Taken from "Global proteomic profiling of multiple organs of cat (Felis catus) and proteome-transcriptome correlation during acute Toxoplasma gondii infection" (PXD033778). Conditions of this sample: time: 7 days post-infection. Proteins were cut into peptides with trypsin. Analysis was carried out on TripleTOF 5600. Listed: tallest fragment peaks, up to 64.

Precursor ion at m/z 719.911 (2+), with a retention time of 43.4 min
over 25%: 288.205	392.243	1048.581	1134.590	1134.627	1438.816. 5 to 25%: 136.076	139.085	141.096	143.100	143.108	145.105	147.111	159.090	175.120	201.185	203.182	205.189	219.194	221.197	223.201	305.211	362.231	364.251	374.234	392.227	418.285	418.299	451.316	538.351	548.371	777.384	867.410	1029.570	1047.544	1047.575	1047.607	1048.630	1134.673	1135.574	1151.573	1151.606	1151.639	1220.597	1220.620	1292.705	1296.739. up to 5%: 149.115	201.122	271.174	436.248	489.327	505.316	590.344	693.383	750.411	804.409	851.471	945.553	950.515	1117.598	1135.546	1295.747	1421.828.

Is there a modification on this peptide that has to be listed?
Yes. To report: an iTRAQ 8-plex tag on the N-terminus.

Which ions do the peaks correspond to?
* 175.120 = y1
* 288.205 = y2
* 750.411 = y6
* 851.471 = y7
* 950.515 = y8
* 1047.575 = y9
* 392.243 = b1
* 1151.639 = b8
* 271.174 = y2-NH3
* 1029.570 = y9-H2O
* 364.251 = a1
* 1438.816 = precursor
* 305.211 = tag ion

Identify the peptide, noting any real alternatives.
(itraq8)-SPVTFLSDLR 0.99

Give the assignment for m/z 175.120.
The signal at m/z 175.120 is annotated y1: the last residue (R), charge 1+.